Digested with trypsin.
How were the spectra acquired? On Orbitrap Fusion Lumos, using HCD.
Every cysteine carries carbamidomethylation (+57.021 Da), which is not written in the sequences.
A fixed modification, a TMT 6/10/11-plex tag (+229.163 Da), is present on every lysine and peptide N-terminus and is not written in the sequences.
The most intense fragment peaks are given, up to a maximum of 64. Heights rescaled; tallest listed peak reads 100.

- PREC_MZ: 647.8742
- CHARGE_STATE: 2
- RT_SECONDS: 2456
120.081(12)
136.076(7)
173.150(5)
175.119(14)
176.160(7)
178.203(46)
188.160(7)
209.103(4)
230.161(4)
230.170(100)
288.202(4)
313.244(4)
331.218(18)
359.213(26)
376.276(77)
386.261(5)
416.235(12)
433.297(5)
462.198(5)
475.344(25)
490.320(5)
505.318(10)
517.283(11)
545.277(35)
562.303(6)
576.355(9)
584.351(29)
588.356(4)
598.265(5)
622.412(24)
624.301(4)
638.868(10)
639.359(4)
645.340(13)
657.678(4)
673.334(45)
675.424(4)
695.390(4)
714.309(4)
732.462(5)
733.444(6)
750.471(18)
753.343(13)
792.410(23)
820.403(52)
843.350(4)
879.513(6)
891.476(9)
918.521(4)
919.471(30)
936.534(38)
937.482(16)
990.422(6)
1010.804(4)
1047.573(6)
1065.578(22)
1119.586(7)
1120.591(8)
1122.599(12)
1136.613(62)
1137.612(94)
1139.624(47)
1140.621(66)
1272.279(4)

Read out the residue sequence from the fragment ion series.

A neutral mass of 1293.734 Da follows from the precursor at m/z 647.8742 with charge 2+.

The y series goes from the C-terminus, and its starting value is water plus a proton (19.018):
y1 376.276: +357.258 = K(+229.16)
y2 475.344: +99.068 = V
y3 622.412: +147.068 = F
y4 750.471: +128.059 = Q
y5 879.513: +129.042 = E
y6 936.534: +57.021 = G
From the end of the y ladder to the whole peptide (MH+): 358.21 = E with the terminal +229.16

b series read N-terminus first; origin at a proton (1.007):
b1 359.213: +358.206 = E with the terminal +229.16
b2 416.235: +57.022 = G
b3 545.277: +129.042 = E
b4 673.334: +128.057 = Q
b5 820.403: +147.069 = F
b6 919.471: +99.068 = V
Delta mass, final b ion to full peptide (MH+ minus water): 357.26 = K(+229.16)

EGEQFVK, calculated mass 1293.733 Da, is the peptide that was matched.

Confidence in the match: almost certain, 99%
Fragment assignments:
  120.08 immonium F
  230.17 cleaved tag
  331.22 a1
  359.21 b1
  376.28 y1
  416.24 b2
  462.20 int. GEQF
  475.34 y2
  517.28 a3
  545.28 b3
  622.41 y3
  638.87 prec-H2O++
  639.36 prec-NH3++
  645.34 a4
  673.33 b4
  732.46 y4-H2O
  733.44 y4-NH3
  750.47 y4
  792.41 a5
  820.40 b5
  879.51 y5
  891.48 a6
  918.52 y6-H2O
  919.47 b6
  936.53 y6